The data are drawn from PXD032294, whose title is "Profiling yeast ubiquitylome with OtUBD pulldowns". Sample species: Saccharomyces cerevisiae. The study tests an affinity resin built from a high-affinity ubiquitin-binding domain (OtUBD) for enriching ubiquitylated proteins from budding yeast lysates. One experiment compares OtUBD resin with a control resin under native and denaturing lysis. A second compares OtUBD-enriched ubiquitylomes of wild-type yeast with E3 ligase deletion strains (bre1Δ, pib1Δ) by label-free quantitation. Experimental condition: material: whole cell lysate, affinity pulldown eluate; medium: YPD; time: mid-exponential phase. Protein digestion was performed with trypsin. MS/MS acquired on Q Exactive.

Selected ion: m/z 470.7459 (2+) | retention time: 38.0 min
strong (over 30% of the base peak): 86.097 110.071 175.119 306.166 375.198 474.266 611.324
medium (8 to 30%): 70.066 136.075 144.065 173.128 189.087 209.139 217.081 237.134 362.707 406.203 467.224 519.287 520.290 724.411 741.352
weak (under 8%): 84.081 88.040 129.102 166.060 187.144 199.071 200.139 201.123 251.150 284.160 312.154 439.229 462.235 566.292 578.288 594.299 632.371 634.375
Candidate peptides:
1. DTIHVAER - 0.99
Precursor mass error: -0.2 ppm
Bond coverage: 5 of 7
Observed mass: 939.477 Da
Peak assignments:
611.32 → y5
86.10 → imm. L/I
474.27 → y4
306.17 → y5 2+
110.07 → imm. H
375.20 → y3
175.12 → y1
217.08 → b2
189.09 → a2
467.22 → b4
724.41 → y6
237.13 → internal HV
209.14 → internal HV-CO
362.71 → y6 2+
251.15 → internal IH
312.15 → b3-H2O
88.04 → a1
199.07 → b2-H2O
439.23 → a4
462.24 → precursor-NH3 2+
566.29 → b5
594.30 → y5-NH3